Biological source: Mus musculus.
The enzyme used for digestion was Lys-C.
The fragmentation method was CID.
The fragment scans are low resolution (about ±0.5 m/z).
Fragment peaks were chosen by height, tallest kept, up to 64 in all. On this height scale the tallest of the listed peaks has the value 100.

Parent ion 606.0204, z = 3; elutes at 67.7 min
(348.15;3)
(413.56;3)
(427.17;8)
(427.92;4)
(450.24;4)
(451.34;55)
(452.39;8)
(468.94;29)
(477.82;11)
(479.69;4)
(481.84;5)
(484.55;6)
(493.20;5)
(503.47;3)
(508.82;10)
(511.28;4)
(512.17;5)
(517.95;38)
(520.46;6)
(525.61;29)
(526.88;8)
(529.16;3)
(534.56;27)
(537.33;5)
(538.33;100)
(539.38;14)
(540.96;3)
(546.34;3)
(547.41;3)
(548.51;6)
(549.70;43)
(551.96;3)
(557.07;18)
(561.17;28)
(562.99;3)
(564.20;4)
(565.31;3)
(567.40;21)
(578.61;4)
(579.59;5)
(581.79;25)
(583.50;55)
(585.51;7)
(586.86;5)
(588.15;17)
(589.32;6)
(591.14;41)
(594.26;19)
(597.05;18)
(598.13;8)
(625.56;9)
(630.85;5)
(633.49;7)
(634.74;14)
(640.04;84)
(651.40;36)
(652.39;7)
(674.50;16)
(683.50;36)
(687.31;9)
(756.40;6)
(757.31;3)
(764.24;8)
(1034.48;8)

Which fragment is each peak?
451.34,y(1)
538.33,y(2)
651.40,y(3)
481.84,y(6)^2
503.47,b(2)
687.31,b(4)
526.88,b(7)^2
583.50,b(8)^2
640.04,b(9)^2
683.50,b(10)^2
633.49,y(3)-H2O
756.40,b(5)-H3PO4
1034.48,b(7)-H2O
477.82,b(7)-H3PO4^2
517.95,b(7)-H2O^2
534.56,b(8)-H3PO4^2
591.14,b(9)-H3PO4^2
634.74,b(10)-H3PO4^2
674.50,b(10)-H2O^2
546.34,a(3)
452.39,y(1) 13C
539.38,y(2) 13C
652.39,y(3) 13C
757.31,b(5)-H3PO4 13C

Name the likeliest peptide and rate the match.
(+304.21)-PTALS(+79.97)PTLLSK(+304.21)
Est. probability: 99%
Not ruled out: nothing close